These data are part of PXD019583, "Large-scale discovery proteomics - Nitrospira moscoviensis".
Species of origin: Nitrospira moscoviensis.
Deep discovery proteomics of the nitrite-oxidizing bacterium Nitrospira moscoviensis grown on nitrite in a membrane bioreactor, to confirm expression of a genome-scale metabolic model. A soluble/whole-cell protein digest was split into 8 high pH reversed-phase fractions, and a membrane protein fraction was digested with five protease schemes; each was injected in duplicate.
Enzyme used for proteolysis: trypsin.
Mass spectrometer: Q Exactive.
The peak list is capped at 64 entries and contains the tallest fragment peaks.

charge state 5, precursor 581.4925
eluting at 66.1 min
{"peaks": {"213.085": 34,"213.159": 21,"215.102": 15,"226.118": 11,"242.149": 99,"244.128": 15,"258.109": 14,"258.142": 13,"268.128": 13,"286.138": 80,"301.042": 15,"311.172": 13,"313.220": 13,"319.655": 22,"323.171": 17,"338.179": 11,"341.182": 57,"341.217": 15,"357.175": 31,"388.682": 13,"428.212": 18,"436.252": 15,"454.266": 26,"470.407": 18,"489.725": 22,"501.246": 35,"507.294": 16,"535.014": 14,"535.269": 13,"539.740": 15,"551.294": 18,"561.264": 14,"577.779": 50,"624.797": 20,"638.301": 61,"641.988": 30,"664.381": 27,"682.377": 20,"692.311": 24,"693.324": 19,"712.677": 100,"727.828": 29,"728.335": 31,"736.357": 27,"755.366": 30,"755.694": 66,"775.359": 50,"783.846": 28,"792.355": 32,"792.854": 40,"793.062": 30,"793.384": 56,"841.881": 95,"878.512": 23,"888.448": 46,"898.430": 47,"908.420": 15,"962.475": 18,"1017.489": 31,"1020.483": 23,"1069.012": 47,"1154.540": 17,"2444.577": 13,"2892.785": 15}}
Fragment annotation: 338.179 (y2) | 501.246 (y3) | 638.301 (y4) | 319.655 (y4(2+)) | 775.359 (y5) | 888.448 (y6) | 1017.489 (y7) | 1154.540 (y8) | 577.779 (y8(2+)) | 692.311 (y10(2+)) | 727.828 (y11(2+)) | 792.355 (y12(2+)) | 841.881 (y13(2+)) | 898.430 (y14(2+)) | 962.475 (y15(2+)) | 641.988 (y15(3+)) | 712.677 (y17(3+)) | 736.357 (y18(3+)) | 755.366 (y19(3+)) | 793.062 (y20(3+)) | 286.138 (b3) | 357.175 (b4) | 428.212 (b5) | 783.846 (y12-17(2+)) | 268.128 (b3-18) | 258.142 (a3) | 213.085 (internal PD) | 213.159 (internal VL) | 215.102 (internal DV) | 226.118 (internal GAP) | 242.149 (internal VAA) | 244.128 (internal DK) | 341.182 (internal PDK) | 341.217 (internal VAAV) | 454.266 (internal PDKI) | 682.377 (internal PDKIVE) | 728.335 (y11(2+) M+1) | 755.694 (y19(3+) M+1) | 792.854 (y12(2+) M+1)
Peptide call: ADVAAVLGAPDKIVEANDHEIHHYYR 99%
Backbone bonds with an ion: 20 of 25
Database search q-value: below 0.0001
Source protein: Outer membrane protein assembly factor BamE domain-containing protein (NITMOv2_0246, A0A0K2G6X8)
Protein positions: 47-72
Precursor neutral mass: 2902.426 Da
Order not shown by the fragments: A1-V3, P10-D11, N17-D18, Y25-R26